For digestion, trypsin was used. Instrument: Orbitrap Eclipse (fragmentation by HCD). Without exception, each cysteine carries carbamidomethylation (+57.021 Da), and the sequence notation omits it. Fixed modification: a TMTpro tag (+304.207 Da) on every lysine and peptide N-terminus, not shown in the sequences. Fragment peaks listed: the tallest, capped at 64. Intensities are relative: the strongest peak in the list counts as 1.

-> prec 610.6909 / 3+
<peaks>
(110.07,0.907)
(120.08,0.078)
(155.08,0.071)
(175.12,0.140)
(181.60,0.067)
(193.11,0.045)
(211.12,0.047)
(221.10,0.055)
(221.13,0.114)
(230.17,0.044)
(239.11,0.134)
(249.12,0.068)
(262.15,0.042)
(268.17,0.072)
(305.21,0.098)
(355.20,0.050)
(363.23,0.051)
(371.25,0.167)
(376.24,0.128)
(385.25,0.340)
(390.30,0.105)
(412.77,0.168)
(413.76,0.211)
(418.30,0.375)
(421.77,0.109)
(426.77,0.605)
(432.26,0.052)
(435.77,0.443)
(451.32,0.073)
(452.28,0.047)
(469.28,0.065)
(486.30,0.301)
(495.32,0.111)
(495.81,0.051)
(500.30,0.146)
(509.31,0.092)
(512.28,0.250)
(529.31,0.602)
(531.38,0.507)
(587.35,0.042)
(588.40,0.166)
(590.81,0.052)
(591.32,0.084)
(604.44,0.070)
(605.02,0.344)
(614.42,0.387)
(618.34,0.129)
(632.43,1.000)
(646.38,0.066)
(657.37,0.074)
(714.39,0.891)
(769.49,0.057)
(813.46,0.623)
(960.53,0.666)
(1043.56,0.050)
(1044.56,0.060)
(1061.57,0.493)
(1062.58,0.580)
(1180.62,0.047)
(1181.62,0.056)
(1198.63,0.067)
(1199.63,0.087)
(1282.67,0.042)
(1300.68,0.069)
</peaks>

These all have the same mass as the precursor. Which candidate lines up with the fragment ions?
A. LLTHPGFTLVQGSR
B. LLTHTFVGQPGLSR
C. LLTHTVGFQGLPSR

Answer: B
Matches (b and y ions) = 9 for A, 18 for B and 14 for C.

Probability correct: 0.99
Assigned peaks: 110.07: Imm-H | 120.08: Imm-F | 155.08: int. PG | 175.12: y(1) | 211.12: int. TH-CO | 221.10: int. TH-H2O | 221.13: int. TF-CO | 239.11: int. TH | 249.12: int. TF | 262.15: y(2) | 268.17: int. PGL | 305.21: cleaved tag | 355.20: int. PGLS | 376.24: b(4)-H2O^2+ | 385.25: b(4)^2+ | 390.30: a(1) | 418.30: b(1) | 426.77: b(5)-H2O^2+ | 432.26: y(4) | 435.77: b(5)^2+ | 500.30: b(6)-H2O^2+ | 509.31: b(6)^2+ | 512.28: y(5)-NH3 | 529.31: y(5) | 531.38: b(2) | 587.35: b(8)^2+ | 590.81: y(11)-H2O^2+ | 604.44: a(3) | 614.42: b(3)-H2O | 632.43: b(3) | 657.37: y(6) | 714.39: y(7) | 769.49: b(4) | 813.46: y(8) | 960.53: y(9) | 1043.56: y(10)-H2O | 1044.56: y(10)-H2O isotope | 1061.57: y(10) | 1062.58: y(10) isotope | 1180.62: y(11)-H2O | 1181.62: y(11)-H2O isotope | 1198.63: y(11) | 1199.63: y(11) isotope